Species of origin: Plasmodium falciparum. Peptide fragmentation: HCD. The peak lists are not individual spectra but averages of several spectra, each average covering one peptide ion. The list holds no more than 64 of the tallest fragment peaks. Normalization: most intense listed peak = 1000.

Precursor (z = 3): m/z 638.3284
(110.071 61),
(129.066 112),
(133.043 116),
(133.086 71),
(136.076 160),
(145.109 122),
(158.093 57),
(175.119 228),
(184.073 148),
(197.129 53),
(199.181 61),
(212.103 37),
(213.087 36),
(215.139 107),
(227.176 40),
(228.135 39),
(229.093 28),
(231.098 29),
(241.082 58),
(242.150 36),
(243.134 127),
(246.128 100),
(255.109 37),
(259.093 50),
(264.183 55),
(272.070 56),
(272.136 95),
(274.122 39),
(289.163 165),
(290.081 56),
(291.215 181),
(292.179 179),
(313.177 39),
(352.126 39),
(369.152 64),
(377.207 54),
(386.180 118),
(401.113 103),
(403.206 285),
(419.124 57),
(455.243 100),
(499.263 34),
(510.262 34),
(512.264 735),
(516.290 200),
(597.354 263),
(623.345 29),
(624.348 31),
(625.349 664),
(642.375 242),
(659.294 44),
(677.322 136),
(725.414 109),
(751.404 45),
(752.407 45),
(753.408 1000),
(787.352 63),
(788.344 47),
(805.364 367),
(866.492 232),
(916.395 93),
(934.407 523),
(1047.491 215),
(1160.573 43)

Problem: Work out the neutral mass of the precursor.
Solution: Neutral mass: 1911.963 Da; formula: (m/z − 1.00728) × 3.

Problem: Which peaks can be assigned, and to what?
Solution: 175.12 y1 | 289.16 y2 | 403.21 y3 | 516.29 y4 | 805.36 y6 | 934.41 y7 | 1047.49 y8 | 1160.57 y9 | 292.18 b1 | 455.24 b2 | 512.26 b3 | 625.35 b4 | 753.41 b5 | 866.49 b6 | 158.09 y1-NH3 | 272.14 y2-NH3 | 386.18 y3-NH3 | 499.26 y4-NH3 | 659.29 y5-NH3 | 787.35 y6-H2O | 788.34 y6-NH3 | 916.40 y7-H2O | 264.18 a1 | 597.35 a4 | 725.41 a5 | 199.18 int(IL-CO) | 215.14 int(LE-CO) | 227.18 int(IL) | 228.14 int(IN) | 229.09 int(NN) | 231.10 int(EE-CO) | 241.08 int(EE-H2O) | 242.15 int(LQ) | 243.13 int(LE) | 246.13 int(C(+57.02)I-CO) | 259.09 int(EE) | 272.07 int(EC(+57.02)-H2O) | 274.12 int(C(+57.02)I) | 290.08 int(EC(+57.02)) | 401.11 int(EEC(+57.02)-H2O) | 419.12 int(EEC(+57.02)) | 133.04 C(cam) immonium | 136.08 Y immonium | 145.11 intact tag

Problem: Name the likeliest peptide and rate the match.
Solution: (+144.10)-FYGLQILEEC(+57.02)INNR (confidence 0.99)

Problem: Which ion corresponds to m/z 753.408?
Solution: Assignment for m/z 753.408: b5, i.e. the first 5 residues (FYGLQ), charge 1+.

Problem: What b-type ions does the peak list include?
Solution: b1, b2, b3, b4, b5 and b6.

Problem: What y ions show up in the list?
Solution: y1, y2, y3, y4, y6, y7, y8 and y9.